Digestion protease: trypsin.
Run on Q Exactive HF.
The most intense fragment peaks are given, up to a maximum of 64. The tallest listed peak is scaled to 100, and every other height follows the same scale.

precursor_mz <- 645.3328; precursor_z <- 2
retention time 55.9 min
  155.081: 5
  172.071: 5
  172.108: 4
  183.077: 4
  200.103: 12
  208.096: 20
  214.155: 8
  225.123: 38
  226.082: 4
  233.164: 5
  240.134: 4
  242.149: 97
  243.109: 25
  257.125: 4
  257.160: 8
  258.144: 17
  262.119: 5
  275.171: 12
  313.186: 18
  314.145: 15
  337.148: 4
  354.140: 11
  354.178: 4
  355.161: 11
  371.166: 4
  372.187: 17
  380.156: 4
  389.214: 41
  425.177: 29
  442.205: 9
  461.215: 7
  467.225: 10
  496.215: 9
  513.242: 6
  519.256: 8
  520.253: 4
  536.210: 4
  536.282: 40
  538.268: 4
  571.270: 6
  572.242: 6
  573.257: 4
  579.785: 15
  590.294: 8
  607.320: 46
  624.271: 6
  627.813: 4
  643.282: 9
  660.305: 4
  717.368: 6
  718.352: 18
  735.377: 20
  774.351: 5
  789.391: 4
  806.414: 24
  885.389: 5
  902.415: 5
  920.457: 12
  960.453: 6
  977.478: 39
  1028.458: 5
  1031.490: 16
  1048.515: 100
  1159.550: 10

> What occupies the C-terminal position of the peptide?
Residue: lysine (K).

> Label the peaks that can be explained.
* 275.171 = y2
* 389.214 = y3
* 536.282 = y4
* 607.320 = y5
* 735.377 = y6
* 806.414 = y7
* 920.457 = y8
* 977.478 = y9
* 1048.515 = y10
* 242.149 = b2
* 313.186 = b3
* 257.160 = y2-H2O
* 258.144 = y2-NH3
* 372.187 = y3-NH3
* 519.256 = y4-NH3
* 590.294 = y5-NH3
* 718.352 = y6-NH3
* 789.391 = y7-NH3
* 960.453 = y9-NH3
* 1031.490 = y10-NH3
* 1159.550 = y11-NH3
* 225.123 = b2-NH3
* 467.225 = b5-NH3
* 214.155 = a2
* 172.071 = internal GN
* 172.108 = internal QA-CO
* 200.103 = internal QA
* 243.109 = internal NQ
* 257.125 = internal QAG
* 262.119 = internal FN
* 314.145 = internal NAQ
* 371.166 = internal QAGN
* 461.215 = internal QAFN

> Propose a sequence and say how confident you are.
LQAGNAQAFNQK
ID confidence: 99%

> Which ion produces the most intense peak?
m/z 1048.515 is due to y10, that is, the last 10 residues (AGNAQAFNQK), charge 1+.

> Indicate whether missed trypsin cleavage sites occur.
It has none.

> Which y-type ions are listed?
y2, y3, y4, y5, y6, y7, y8, y9 and y10.

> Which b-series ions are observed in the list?
b2 and b3.